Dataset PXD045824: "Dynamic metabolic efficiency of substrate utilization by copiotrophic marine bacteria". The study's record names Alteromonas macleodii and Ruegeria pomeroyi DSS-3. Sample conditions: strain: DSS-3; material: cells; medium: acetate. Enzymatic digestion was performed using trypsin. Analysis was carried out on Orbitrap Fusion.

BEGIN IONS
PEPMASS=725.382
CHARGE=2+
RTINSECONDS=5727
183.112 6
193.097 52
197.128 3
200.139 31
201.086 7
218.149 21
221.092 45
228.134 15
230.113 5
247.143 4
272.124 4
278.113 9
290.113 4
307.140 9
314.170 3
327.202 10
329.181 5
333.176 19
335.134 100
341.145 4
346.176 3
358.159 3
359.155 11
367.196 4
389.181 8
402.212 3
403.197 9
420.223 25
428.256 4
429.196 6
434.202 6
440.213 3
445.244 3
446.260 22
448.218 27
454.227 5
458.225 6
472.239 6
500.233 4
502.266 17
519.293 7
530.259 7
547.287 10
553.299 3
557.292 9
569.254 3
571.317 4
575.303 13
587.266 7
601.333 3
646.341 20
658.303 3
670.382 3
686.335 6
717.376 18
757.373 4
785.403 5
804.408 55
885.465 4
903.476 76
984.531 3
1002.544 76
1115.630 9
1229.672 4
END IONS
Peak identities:
mz,ion
218.149,y2
333.176,y3
446.260,y4
575.303,y5
646.341,y6
717.376,y7
804.408,y8
903.476,y9
1002.544,y10
1115.630,y11
1229.672,y12
221.092,b2
335.134,b3
448.218,b4
547.287,b5
200.139,y2-H2O
557.292,y5-H2O
885.465,y9-H2O
984.531,y10-H2O
530.259,b5-NH3
193.097,a2
307.140,a3
420.223,a4
519.293,a5
201.086,internal AE
228.134,internal NI
230.113,internal SAA
272.124,internal AAE
278.113,internal YN
314.170,internal AEL
327.202,internal NIV
329.181,internal VSAA
358.159,internal ELD
359.155,internal SAAE
429.196,internal AELD
Peptide candidates:
- GYNIVVSAAELDAK (99%)
Calculated mass: 1448.7511 Da
Bonds covered: 11 of 13
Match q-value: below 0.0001
Protein: Trigger factor (tig, Q5LR43)
Taxon: Ruegeria pomeroyi